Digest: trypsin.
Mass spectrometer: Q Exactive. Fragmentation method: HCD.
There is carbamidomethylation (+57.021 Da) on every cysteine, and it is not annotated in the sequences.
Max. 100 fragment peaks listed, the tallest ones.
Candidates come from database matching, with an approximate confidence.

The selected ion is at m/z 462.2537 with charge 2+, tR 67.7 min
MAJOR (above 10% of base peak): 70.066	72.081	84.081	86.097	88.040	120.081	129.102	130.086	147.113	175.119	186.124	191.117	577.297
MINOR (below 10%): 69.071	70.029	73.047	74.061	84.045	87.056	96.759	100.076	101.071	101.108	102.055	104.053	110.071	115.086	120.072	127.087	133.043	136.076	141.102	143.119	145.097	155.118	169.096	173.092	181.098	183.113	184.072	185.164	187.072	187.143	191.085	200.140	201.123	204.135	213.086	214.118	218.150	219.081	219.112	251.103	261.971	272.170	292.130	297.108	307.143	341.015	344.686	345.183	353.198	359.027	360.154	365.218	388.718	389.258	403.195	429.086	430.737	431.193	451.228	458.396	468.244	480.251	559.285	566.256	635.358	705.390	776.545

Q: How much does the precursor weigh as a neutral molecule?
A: Result 922.493 Da; calc: (m/z − 1.00728) × 2.

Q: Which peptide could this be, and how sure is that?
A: FAKPDFAK - 99%

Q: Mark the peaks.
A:
70.066 → immonium P
84.081 → immonium K-NH3
88.040 → immonium D
101.108 → immonium K
120.081 → immonium F
129.102 → y1-H2O
130.086 → y1-NH3
147.113 → y1
191.117 → a2
200.140 → y2-H2O
201.123 → y2-NH3
214.118 → b4-NH3²⁺
218.150 → y2
219.112 → b2
344.686 → y6-NH3²⁺
353.198 → y6²⁺
360.154 → int PDF
365.218 → y3
388.718 → y7²⁺
431.193 → int PDFA
559.285 → b5
577.297 → y5
705.390 → y6

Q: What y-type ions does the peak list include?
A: y1, y2, y3, y5, y6 and y7.

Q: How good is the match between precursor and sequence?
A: The error is +1.7 ppm relative to the theoretical m/z of 462.2529.

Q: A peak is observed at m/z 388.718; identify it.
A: Identity of m/z 388.718: y7²⁺ - the last 7 residues (AKPDFAK), charge 2+.